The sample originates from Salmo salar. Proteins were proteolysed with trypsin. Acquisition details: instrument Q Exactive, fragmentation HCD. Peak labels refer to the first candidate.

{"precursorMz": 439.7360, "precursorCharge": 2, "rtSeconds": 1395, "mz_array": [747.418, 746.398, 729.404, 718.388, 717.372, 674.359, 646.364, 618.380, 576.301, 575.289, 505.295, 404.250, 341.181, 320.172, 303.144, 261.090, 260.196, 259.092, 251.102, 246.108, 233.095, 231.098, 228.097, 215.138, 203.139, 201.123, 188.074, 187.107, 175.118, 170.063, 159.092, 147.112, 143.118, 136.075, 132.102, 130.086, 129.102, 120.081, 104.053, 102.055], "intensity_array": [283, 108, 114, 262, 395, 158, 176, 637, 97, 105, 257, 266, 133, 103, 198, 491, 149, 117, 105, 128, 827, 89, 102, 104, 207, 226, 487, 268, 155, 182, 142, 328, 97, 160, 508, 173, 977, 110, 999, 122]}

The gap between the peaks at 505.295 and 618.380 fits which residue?
A gap of 113.085 fits leucine or isoleucine (L/I), residue mass 113.084.

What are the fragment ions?
mz,ion
147.112,y1 +K
260.196,y2 +L
404.250,y4 +GS
505.295,y5 +T
618.380,y6 +L
747.418,y7 +E
261.090,b2 +ME
129.102,y1-H2O
130.086,y1-NH3
729.404,y7-H2O
233.095,a2
201.123,int. SL
215.138,int. LT
228.097,int. TGS-H2O
246.108,int. TGS
102.055,Imm-E
104.053,Imm-M

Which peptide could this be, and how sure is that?
MELTGSLK
Confidence: 99%

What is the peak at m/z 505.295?
The ion observed at m/z 505.295 is y5. It represents the last 5 residues (TGSLK), charge 1+.

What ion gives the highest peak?
For m/z 104.053, the assignment is Imm-M: the immonium ion of methionine.